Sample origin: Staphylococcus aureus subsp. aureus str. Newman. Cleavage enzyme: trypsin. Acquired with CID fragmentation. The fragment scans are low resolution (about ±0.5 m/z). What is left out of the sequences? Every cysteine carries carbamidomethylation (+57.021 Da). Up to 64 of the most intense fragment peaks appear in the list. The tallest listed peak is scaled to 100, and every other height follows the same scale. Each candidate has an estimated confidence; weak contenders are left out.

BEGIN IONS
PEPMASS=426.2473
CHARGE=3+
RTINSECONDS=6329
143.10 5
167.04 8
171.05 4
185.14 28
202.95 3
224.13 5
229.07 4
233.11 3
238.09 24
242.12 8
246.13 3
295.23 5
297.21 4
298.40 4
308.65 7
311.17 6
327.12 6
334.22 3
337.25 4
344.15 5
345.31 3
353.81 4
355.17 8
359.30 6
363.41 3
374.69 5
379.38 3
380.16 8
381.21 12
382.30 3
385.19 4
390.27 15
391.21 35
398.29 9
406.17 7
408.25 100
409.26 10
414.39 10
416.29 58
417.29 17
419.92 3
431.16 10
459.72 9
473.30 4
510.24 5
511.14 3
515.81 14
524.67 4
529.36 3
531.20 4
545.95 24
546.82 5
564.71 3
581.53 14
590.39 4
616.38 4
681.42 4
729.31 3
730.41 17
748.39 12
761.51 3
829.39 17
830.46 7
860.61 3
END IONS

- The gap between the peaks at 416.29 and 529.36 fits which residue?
  Observed difference: 113.07. Matching residue: leucine or isoleucine (L/I). Residue mass: 113.08.

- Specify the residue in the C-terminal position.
  Arginine, written R.

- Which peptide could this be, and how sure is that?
  LDAVVYSLGLAR
Certainty: 98%

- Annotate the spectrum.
  416.29 → y4
730.41 → b7-H2O
417.29 → y4 13C
390.27 → y7^2
381.21 → b4-H2O or y7-H2O^2
748.39 → b7
398.29 → y4-H2O
459.72 → b9^2
308.65 → y6^2
359.30 → y3
229.07 → b2
616.38 → y6
246.13 → y2
529.36 → y5

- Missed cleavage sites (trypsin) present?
  None present.